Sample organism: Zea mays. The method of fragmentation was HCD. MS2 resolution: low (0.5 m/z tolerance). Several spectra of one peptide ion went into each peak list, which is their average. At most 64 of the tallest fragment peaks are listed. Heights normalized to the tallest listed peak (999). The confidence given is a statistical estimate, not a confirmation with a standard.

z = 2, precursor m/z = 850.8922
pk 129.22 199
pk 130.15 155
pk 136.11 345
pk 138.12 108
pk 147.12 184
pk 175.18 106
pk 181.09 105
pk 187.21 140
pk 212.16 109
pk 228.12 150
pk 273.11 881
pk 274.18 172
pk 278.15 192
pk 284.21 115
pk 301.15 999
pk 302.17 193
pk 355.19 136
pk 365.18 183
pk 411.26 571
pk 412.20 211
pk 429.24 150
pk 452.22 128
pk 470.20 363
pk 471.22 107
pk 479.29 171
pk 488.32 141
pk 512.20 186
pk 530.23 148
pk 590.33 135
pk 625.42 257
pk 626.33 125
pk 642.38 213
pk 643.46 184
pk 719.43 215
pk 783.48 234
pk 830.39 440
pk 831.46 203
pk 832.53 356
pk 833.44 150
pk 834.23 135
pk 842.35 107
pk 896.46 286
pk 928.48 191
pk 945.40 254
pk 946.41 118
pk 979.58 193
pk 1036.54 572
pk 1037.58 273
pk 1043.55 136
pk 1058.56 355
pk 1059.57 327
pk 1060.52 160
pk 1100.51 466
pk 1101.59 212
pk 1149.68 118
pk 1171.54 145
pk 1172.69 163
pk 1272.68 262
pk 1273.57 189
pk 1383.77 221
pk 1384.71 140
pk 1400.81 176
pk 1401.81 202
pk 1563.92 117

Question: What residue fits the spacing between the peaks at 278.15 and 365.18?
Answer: The peaks are 87.03 apart, matching serine (S) with residue mass 87.03.

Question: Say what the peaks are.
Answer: y1 (147.12), y2 (278.15), y3 (365.18), y4 (479.29), y5 (642.38), y7 (830.39), y8 (945.40), y9 (1058.56), y10 (1171.54), y11 (1272.68), y12 (1400.81), y13 (1563.92), b2 (301.15), b3 (429.24), b4 (530.23), b8 (928.48), y1-H2O (129.22), b2-NH3 (284.21), b3-H2O (411.26), b4-H2O (512.20), b5-H2O (625.42), a2 (273.11), imm(Y) (136.11), y7 iso1 (831.46), y8 iso1 (946.41), y11 iso1 (1273.57)

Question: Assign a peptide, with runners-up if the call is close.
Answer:
- HYQTIIDGMYNSMK	99%

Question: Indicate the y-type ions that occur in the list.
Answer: y1, y2, y3, y4, y5, y7, y8, y9, y10, y11, y12 and y13.